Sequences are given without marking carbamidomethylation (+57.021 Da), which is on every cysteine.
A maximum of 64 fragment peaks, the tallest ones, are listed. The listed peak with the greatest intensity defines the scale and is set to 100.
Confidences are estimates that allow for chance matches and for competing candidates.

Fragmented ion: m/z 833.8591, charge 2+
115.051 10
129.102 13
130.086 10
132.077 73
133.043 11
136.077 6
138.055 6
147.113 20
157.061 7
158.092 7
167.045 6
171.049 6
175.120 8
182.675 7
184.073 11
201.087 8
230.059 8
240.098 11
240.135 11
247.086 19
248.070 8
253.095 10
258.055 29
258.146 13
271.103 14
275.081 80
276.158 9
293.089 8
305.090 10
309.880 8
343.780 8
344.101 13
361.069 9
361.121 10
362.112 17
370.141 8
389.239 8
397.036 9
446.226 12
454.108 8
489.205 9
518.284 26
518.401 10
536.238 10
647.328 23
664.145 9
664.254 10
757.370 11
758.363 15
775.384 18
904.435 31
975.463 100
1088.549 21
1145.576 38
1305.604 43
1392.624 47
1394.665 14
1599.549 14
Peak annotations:
y1-H2O	129.102
y1-NH3	130.086
imm. C(cam)	133.043
y1	147.113
internal-AE	201.087
internal-CS-H2O	230.059
a2	247.086
internal-CS	248.070
b2-NH3	258.055
y2-H2O	258.146
b2	275.081
y2	276.158
internal-SCG	305.090
b3-H2O	344.101
b3	362.112
y3	389.239
y4	518.284
y5	647.328
y6-H2O	757.370
y6-NH3	758.363
y6	775.384
y7	904.435
y8	975.463
y9	1088.549
y10	1145.576
y11	1305.604
y12	1392.624
Candidate sequences:
1. NCSCGLAEQEELEK [confident]
Elemental formula: C65H107N19O28S2
Theoretical neutral mass: 1665.6974 Da
Precursor error: +3.7 ppm
Backbone bonds with an ion: 12 of 13
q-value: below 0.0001
Precursor neutral mass: 1665.704 Da
Order not fixed by the main ion series: N1-C2

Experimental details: Proteins were proteolysed with trypsin. For these spectra the fragmentation method was HCD.